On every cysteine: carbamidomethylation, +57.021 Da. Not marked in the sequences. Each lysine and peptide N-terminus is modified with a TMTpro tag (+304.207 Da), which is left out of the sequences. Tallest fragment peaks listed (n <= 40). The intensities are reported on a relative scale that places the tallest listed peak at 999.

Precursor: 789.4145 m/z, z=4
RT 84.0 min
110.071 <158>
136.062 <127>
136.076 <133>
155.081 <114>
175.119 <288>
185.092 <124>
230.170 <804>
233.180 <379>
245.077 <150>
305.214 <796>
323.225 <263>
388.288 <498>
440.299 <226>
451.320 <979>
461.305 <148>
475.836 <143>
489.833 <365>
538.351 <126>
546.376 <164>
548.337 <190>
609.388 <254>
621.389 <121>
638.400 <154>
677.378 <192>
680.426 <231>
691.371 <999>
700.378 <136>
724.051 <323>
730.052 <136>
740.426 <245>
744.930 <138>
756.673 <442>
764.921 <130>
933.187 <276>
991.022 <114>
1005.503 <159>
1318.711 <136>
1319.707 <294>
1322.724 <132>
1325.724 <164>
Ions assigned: 451.320 y1 +K, 609.388 y3 +SA, 680.426 y4 +A, 621.389 y6^2+ +EK, 440.299 b3^2+ +KAA, 489.833 b4^2+ +V, 546.376 b5^2+ +L, 638.400 b7-98^2+, 764.921 p-98^4+, 305.214 tag ion
Hits: {"KAAVLS(ph)DS(ph)EDEEKASAK": "near certain"}
Formula: C105[13C]28H226N24[15N]8O49P2; Mass error: -2.1 ppm; Bonds covered: 7 of 16; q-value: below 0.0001; Protein's organism: Homo sapiens; Order not fixed by the main ion series: K1-A3, S6-E11, E12-K13, S15-A16

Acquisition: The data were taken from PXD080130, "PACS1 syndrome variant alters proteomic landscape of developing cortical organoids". The specimen is from Homo sapiens. The sample: material: cortical organoids. For digestion, trypsin was used. Measured on Orbitrap Fusion Lumos (HCD).